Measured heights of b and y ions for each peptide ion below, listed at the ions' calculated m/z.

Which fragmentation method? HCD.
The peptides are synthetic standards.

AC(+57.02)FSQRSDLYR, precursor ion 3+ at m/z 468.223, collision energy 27
- m/z 175.119 intensité 21 "y1+"
- m/z 232.075 intensité 98 "b2+"
- m/z 338.182 intensité 6 "y2+"
- m/z 379.143 intensité 4 "b3+"
- m/z 405.217 intensité 12 "y6++"
- m/z 451.266 intensité 44 "y3+"
- m/z 466.175 intensité 1 "b4+"
- m/z 469.246 intensité 28 "y7++"
- m/z 512.762 intensité 238 "y8++"
- m/z 566.293 intensité 7 "y4+"
- m/z 586.296 intensité 1000 "y9++"
- m/z 653.325 intensité 12 "y5+"
- m/z 666.312 intensité 181 "y10++"

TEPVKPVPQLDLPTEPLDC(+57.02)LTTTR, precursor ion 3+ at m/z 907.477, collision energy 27
- m/z 175.119 intensité 14 "y1+"
- m/z 231.098 intensité 247 "b2+"
- m/z 276.167 intensité 19 "y2+"
- m/z 328.150 intensité 149 "b3+"
- m/z 377.214 intensité 48 "y3+"
- m/z 427.219 intensité 34 "b4+"
- m/z 478.262 intensité 71 "y4+"
- m/z 488.777 intensité 69 "b9++"
- m/z 538.774 intensité 261 "y9++"
- m/z 545.319 intensité 37 "b10++"
- m/z 555.314 intensité 13 "b5+"
- m/z 591.346 intensité 29 "y5+"
- m/z 602.832 intensité 276 "b11++"
- m/z 652.366 intensité 9 "b6+"
- m/z 659.374 intensité 119 "b12++"
- m/z 702.345 intensité 1000 "y12++"
- m/z 707.901 intensité 42 "b13++"
- m/z 751.435 intensité 152 "b7+"
- m/z 758.424 intensité 16 "b14++"
- m/z 758.887 intensité 117 "y13++"
- m/z 822.946 intensité 58 "b15++"
- m/z 848.488 intensité 10 "b8+"
- m/z 866.404 intensité 85 "y7+"
- m/z 976.546 intensité 69 "b9+"
- m/z 979.488 intensité 34 "y8+"
- m/z 985.499 intensité 51 "y17++"
- m/z 1076.541 intensité 712 "y9+"
- m/z 1083.559 intensité 13 "y19++"
- m/z 1089.630 intensité 41 "b10+"
- m/z 1147.607 intensité 14 "y20++"
- m/z 1204.657 intensité 159 "b11+"
- m/z 1245.667 intensité 64 "y22++"
- m/z 1306.631 intensité 97 "y11+"
- m/z 1317.741 intensité 383 "b12+"
- m/z 1403.683 intensité 580 "y12+"
- m/z 1414.794 intensité 12 "b13+"
- m/z 1515.842 intensité 13 "b14+"
- m/z 1516.768 intensité 27 "y13+"
- m/z 1631.795 intensité 23 "y14+"
- m/z 1644.884 intensité 29 "b15+"

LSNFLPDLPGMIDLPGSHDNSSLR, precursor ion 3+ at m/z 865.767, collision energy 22
- m/z 175.119 intensité 9 "y1+"
- m/z 201.123 intensité 8 "b2+"
- m/z 315.166 intensité 46 "b3+"
- m/z 462.235 intensité 207 "b4+"
- m/z 535.255 intensité 20 "y10++"
- m/z 575.319 intensité 267 "b5+"
- m/z 591.797 intensité 20 "y11++"
- m/z 672.372 intensité 5 "b6+"
- m/z 787.398 intensité 6 "b7+"
- m/z 799.883 intensité 6 "y15++"
- m/z 828.396 intensité 9 "y7+"
- m/z 848.410 intensité 165 "y16++"
- m/z 900.483 intensité 22 "b8+"
- m/z 904.952 intensité 44 "y17++"
- m/z 962.465 intensité 18 "y18++"
- m/z 1010.991 intensité 1000 "y19++"
- m/z 1054.557 intensité 7 "b10+"
- m/z 1067.517 intensité 110 "b20++"
- m/z 1067.533 intensité 110 "y20++"
- m/z 1069.502 intensité 34 "y10+"
- m/z 1141.068 intensité 21 "y21++"
- m/z 1182.586 intensité 12 "y11+"
- m/z 1198.089 intensité 7 "y22++"
- m/z 1297.613 intensité 7 "y12+"

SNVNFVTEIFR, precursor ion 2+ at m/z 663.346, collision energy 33
- m/z 175.119 intensité 125 "y1+"
- m/z 202.082 intensité 1000 "b2+"
- m/z 301.151 intensité 168 "b3+"
- m/z 322.187 intensité 120 "y2+"
- m/z 415.194 intensité 66 "b4+"
- m/z 435.271 intensité 125 "y3+"
- m/z 562.262 intensité 107 "b5+"
- m/z 564.314 intensité 106 "y4+"
- m/z 661.330 intensité 21 "b6+"
- m/z 665.362 intensité 645 "y5+"
- m/z 764.430 intensité 613 "y6+"
- m/z 911.499 intensité 435 "y7+"
- m/z 1025.542 intensité 638 "y8+"
- m/z 1124.610 intensité 145 "y9+"

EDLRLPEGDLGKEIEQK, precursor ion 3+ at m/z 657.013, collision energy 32
- m/z 147.113 intensité 612 "y1+"
- m/z 245.077 intensité 133 "b2+"
- m/z 259.153 intensité 81 "y4++"
- m/z 275.171 intensité 537 "y2+"
- m/z 314.177 intensité 33 "b5++"
- m/z 358.161 intensité 15 "b3+"
- m/z 362.703 intensité 38 "b6++"
- m/z 387.721 intensité 217 "y6++"
- m/z 404.214 intensité 198 "y3+"
- m/z 416.232 intensité 472 "y7++"
- m/z 427.224 intensité 32 "b7++"
- m/z 455.735 intensité 14 "b8++"
- m/z 472.774 intensité 1000 "y8++"
- m/z 513.249 intensité 120 "b9++"
- m/z 514.262 intensité 285 "b4+"
- m/z 517.298 intensité 325 "y4+"
- m/z 530.288 intensité 78 "y9++"
- m/z 558.798 intensité 281 "y10++"
- m/z 569.791 intensité 23 "b10++"
- m/z 598.301 intensité 24 "b11++"
- m/z 623.320 intensité 16 "y11++"
- m/z 627.346 intensité 426 "b5+"
- m/z 646.341 intensité 594 "y5+"
- m/z 662.349 intensité 62 "b12++"
- m/z 671.846 intensité 182 "y12++"
- m/z 724.399 intensité 32 "b6+"
- m/z 726.870 intensité 305 "b13++"
- m/z 728.388 intensité 80 "y13++"
- m/z 774.436 intensité 185 "y6+"
- m/z 783.412 intensité 167 "b14++"
- m/z 806.439 intensité 42 "y14++"
- m/z 831.457 intensité 679 "y7+"
- m/z 847.933 intensité 202 "b15++"
- m/z 853.441 intensité 229 "b7+"
- m/z 862.981 intensité 68 "y15++"
- m/z 910.463 intensité 101 "b8+"
- m/z 911.963 intensité 71 "b16++"
- m/z 920.494 intensité 66 "y16++"
- m/z 944.541 intensité 80 "y8+"
- m/z 1025.490 intensité 979 "b9+"
- m/z 1059.568 intensité 26 "y9+"
- m/z 1116.589 intensité 78 "y10+"
- m/z 1138.574 intensité 187 "b10+"
- m/z 1195.595 intensité 208 "b11+"
- m/z 1245.632 intensité 22 "y11+"
- m/z 1323.690 intensité 28 "b12+"
- m/z 1452.733 intensité 15 "b13+"
- m/z 1565.817 intensité 10 "b14+"

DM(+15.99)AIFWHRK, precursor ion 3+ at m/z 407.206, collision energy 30
- m/z 147.113 intensité 134 "y1+"
- m/z 220.640 intensité 148 "y3++"
- m/z 263.070 intensité 210 "b2+"
- m/z 303.214 intensité 285 "y2+"
- m/z 313.680 intensité 243 "y4++"
- m/z 334.107 intensité 122 "b3+"
- m/z 387.214 intensité 805 "y5++"
- m/z 440.273 intensité 1000 "y3+"
- m/z 443.756 intensité 583 "y6++"
- m/z 479.275 intensité 571 "y7++"
- m/z 626.352 intensité 708 "y4+"
- m/z 773.421 intensité 760 "y5+"
- m/z 886.505 intensité 25 "y6+"

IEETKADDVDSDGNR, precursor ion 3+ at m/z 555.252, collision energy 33
- m/z 175.119 intensité 173 "y1+"
- m/z 243.134 intensité 559 "b2+"
- m/z 346.183 intensité 662 "y3+"
- m/z 461.210 intensité 416 "y4+"
- m/z 548.242 intensité 887 "y5+"
- m/z 596.265 intensité 334 "y11++"
- m/z 646.789 intensité 427 "y12++"
- m/z 663.269 intensité 1000 "y6+"
- m/z 711.311 intensité 376 "y13++"
- m/z 762.338 intensité 376 "y7+"
- m/z 775.832 intensité 643 "y14++"
- m/z 877.365 intensité 258 "y8+"
- m/z 902.410 intensité 402 "b8+"
- m/z 992.392 intensité 272 "y9+"
- m/z 1063.429 intensité 537 "y10+"

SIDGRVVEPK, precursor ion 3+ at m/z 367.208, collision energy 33
- m/z 147.113 intensité 424 "y1+"
- m/z 187.108 intensité 18 "y3++"
- m/z 201.123 intensité 81 "b2+"
- m/z 244.166 intensité 1000 "y2+"
- m/z 314.674 intensité 13 "b6++"
- m/z 373.208 intensité 19 "y3+"
- m/z 392.737 intensité 134 "y7++"
- m/z 450.251 intensité 263 "y8++"
- m/z 506.793 intensité 19 "y9++"
- m/z 571.345 intensité 24 "y5+"
- m/z 628.341 intensité 574 "b6+"
- m/z 899.495 intensité 28 "y8+"

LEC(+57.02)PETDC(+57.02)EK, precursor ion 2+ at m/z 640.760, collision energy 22
- m/z 147.113 intensité 9 "y1+"
- m/z 243.134 intensité 224 "b2+"
- m/z 276.155 intensité 4 "y2+"
- m/z 403.165 intensité 396 "b3+"
- m/z 436.186 intensité 21 "y3+"
- m/z 439.682 intensité 28 "y7++"
- m/z 500.217 intensité 2 "b4+"
- m/z 519.697 intensité 1000 "y8++"
- m/z 551.213 intensité 21 "y4+"
- m/z 584.218 intensité 47 "y9++"
- m/z 629.260 intensité 10 "b5+"
- m/z 652.261 intensité 34 "y5+"
- m/z 730.308 intensité 5 "b6+"
- m/z 781.303 intensité 16 "y6+"
- m/z 845.335 intensité 6 "b7+"
- m/z 878.356 intensité 549 "y7+"
- m/z 1005.365 intensité 3 "b8+"
- m/z 1038.387 intensité 232 "y8+"
- m/z 1134.408 intensité 5 "b9+"
- m/z 1167.429 intensité 14 "y9+"

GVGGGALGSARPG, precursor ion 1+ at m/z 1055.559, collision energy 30
- m/z 173.092 intensité 103 "y2+"
- m/z 329.193 intensité 102 "y3+"
- m/z 399.199 intensité 111 "b6+"
- m/z 400.230 intensité 131 "y4+"
- m/z 487.262 intensité 102 "y5+"
- m/z 512.283 intensité 154 "b7+"
- m/z 544.284 intensité 89 "y6+"
- m/z 727.373 intensité 79 "b10+"
- m/z 883.474 intensité 1000 "b11+"
- m/z 899.469 intensité 78 "y11+"
- m/z 998.538 intensité 114 "y12+"

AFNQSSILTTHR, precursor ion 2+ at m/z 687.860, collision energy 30
- m/z 175.119 intensité 200 "y1+"
- m/z 219.113 intensité 272 "b2+"
- m/z 312.178 intensité 99 "y2+"
- m/z 333.156 intensité 143 "b3+"
- m/z 413.226 intensité 208 "y3+"
- m/z 461.214 intensité 57 "b4+"
- m/z 514.273 intensité 403 "y4+"
- m/z 521.786 intensité 19 "y9++"
- m/z 548.246 intensité 79 "b5+"
- m/z 578.807 intensité 241 "y10++"
- m/z 627.357 intensité 614 "y5+"
- m/z 652.341 intensité 84 "y11++"
- m/z 740.441 intensité 279 "y6+"
- m/z 827.473 intensité 703 "y7+"
- m/z 914.505 intensité 1000 "y8+"
- m/z 1042.564 intensité 355 "y9+"
- m/z 1156.607 intensité 282 "y10+"

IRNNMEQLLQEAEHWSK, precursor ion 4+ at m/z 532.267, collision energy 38
- m/z 147.113 intensité 290 "y1+"
- m/z 234.145 intensité 152 "y2+"
- m/z 249.643 intensité 42 "b4++"
- m/z 270.192 intensité 54 "b2+"
- m/z 315.163 intensité 39 "b5++"
- m/z 379.185 intensité 30 "y6++"
- m/z 384.235 intensité 81 "b3+"
- m/z 420.224 intensité 230 "y3+"
- m/z 498.278 intensité 1000 "b4+"
- m/z 500.256 intensité 34 "b8++"
- m/z 507.736 intensité 36 "y8++"
- m/z 557.283 intensité 214 "y4+"
- m/z 564.278 intensité 79 "y9++"
- m/z 629.319 intensité 318 "b5+"
- m/z 685.348 intensité 43 "b11++"
- m/z 686.326 intensité 102 "y5+"
- m/z 757.363 intensité 235 "y6+"
- m/z 758.361 intensité 367 "b6+"
- m/z 886.405 intensité 455 "y7+"
- m/z 886.420 intensité 455 "b7+"
- m/z 999.504 intensité 35 "b8+"
- m/z 1014.464 intensité 100 "y8+"
- m/z 1127.548 intensité 122 "y9+"
- m/z 1240.632 intensité 44 "y10+"

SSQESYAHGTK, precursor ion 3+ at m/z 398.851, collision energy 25
- m/z 147.113 intensité 1000 "y1+"
- m/z 175.071 intensité 256 "b2+"
- m/z 221.624 intensité 14 "y4++"
- m/z 305.182 intensité 158 "y3+"
- m/z 338.674 intensité 63 "y6++"
- m/z 382.190 intensité 250 "y7++"
- m/z 442.241 intensité 138 "y4+"
- m/z 446.712 intensité 222 "y8++"
- m/z 510.741 intensité 145 "y9++"
- m/z 513.278 intensité 168 "y5+"
- m/z 554.257 intensité 164 "y10++"
- m/z 676.341 intensité 75 "y6+"
- m/z 763.373 intensité 173 "y7+"
- m/z 892.416 intensité 116 "y8+"